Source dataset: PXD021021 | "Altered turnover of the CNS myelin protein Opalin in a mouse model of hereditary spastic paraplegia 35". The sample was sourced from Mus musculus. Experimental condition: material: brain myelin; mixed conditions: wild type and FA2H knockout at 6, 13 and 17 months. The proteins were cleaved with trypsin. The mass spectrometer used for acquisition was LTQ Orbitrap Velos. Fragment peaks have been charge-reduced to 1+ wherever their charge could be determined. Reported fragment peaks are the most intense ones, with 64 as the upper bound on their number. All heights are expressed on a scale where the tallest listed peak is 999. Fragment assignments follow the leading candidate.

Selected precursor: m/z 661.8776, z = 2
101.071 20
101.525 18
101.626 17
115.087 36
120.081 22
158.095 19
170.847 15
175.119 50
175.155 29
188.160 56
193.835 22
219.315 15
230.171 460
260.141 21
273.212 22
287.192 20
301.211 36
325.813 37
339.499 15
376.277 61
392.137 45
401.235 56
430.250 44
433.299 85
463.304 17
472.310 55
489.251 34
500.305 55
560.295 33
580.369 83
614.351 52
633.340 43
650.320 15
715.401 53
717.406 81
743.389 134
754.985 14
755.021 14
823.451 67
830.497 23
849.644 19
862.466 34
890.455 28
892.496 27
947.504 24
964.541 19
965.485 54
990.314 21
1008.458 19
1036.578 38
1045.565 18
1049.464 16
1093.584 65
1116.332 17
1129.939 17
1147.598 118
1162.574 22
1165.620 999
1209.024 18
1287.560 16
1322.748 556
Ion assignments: [(376.28, "y1"), (433.30, "y2"), (580.37, "y3"), (823.45, "y5"), (1036.58, "y8"), (287.19, "b1"), (401.24, "b3"), (500.31, "b4"), (614.35, "b5"), (743.39, "b6"), (890.46, "b7"), (472.31, "a4"), (715.40, "a6"), (862.47, "a7"), (1322.75, "parent"), (120.08, "immonium F"), (230.17, "tag ion")]
Hits:
- (+229.16)-GGGVNEFGK(+229.16) [99%]
Chemical formula: C53[13C]8H97N13[15N]2O17
Calculated monoisotopic mass: 1321.7396 Da
Precursor error: +0.8 ppm
Bonds covered: 7 of 8
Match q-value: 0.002
Protein's organism: Mus musculus
Stretches of unproven order: none